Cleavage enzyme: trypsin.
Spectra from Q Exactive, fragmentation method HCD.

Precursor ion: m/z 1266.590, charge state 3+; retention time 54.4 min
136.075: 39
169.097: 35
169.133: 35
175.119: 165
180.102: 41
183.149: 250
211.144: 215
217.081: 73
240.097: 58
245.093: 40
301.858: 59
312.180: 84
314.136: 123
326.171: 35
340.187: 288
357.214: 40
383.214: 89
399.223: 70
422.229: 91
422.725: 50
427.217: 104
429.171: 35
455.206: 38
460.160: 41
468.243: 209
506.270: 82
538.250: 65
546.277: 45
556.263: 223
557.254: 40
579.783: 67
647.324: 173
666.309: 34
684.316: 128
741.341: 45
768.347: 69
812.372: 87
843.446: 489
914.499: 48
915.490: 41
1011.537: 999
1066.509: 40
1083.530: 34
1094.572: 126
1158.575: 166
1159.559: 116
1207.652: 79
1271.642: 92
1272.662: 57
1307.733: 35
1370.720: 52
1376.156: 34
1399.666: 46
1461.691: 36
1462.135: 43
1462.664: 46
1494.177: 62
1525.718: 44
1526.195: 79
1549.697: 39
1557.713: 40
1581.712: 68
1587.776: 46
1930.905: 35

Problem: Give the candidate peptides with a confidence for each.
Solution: {"TDPLEQGAGDQGLM[Oxidation]FGYATNETDVLM[Oxidation]PAPVTYAHR": "confident"}

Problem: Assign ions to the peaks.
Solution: y9 at 1011.537, y7 at 843.446, internal PLE at 340.187, internal PL-CO at 183.149, b5 at 556.263, internal PL at 211.144, internal PLEQ at 468.243, y5 at 647.324, y10 at 1158.575, y1 at 175.119, b6 at 684.316, y10-CH4SO at 1094.572, b3 at 314.136, b4 at 427.217, y11 at 1271.642, y7(2+) at 422.229, y3 at 383.214, b8 at 812.372, y2 at 312.180, y9(2+) at 506.270, y11-CH4SO at 1207.652, b2 at 217.081, a4 at 399.223, y10(2+) at 579.783, b5-H2O at 538.250, y12 at 1370.720, b7 at 741.341, y4 at 546.277, y29-CH4SO(2+) at 1525.718, internal M[Oxidation]P at 245.093, y29(2+) at 1557.713, imm. Y at 136.075, internal PA at 169.097, internal DPL at 326.171, b6-H2O at 666.309